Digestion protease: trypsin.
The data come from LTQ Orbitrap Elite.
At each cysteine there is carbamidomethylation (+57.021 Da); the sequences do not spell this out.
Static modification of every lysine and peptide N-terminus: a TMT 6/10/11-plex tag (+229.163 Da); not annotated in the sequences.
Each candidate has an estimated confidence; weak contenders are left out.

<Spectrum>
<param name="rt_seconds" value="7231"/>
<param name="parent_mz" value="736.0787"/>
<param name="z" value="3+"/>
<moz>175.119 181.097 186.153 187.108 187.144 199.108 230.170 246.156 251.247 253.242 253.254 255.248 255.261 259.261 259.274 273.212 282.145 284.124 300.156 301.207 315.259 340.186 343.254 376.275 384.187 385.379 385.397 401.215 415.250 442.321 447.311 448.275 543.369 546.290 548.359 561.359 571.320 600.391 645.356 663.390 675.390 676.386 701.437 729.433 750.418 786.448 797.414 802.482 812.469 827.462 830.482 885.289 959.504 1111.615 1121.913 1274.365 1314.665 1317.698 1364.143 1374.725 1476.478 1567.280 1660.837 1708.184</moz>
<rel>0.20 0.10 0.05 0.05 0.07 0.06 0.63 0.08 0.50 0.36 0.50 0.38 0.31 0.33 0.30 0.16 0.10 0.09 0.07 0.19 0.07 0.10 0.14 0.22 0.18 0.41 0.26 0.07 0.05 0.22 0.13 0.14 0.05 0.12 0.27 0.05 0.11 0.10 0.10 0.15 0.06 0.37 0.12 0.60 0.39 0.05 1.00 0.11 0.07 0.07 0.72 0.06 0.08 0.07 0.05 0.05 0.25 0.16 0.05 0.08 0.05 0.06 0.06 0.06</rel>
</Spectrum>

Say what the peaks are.
230.17 -> tag ion, 282.15 -> int TPT-H2O, 300.16 -> int TPT, 315.26 -> a1, 343.25 -> b1, 376.28 -> y1, 442.32 -> b2, 447.31 -> y2, 543.37 -> b3, 548.36 -> y3, 600.39 -> b4, 663.39 -> y4, 701.44 -> a5, 729.43 -> b5, 750.42 -> y5, 802.48 -> a6, 812.47 -> b6-H2O, 830.48 -> b6, 1111.62 -> b9-H2O

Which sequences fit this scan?
  IVTGETPTTIDVSN[Deamidated]TAK	near certain, 99%

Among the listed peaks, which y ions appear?
y1, y2, y3, y4 and y5.

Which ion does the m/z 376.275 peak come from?
The signal at m/z 376.275 is annotated y1: the last residue (K), charge 1+.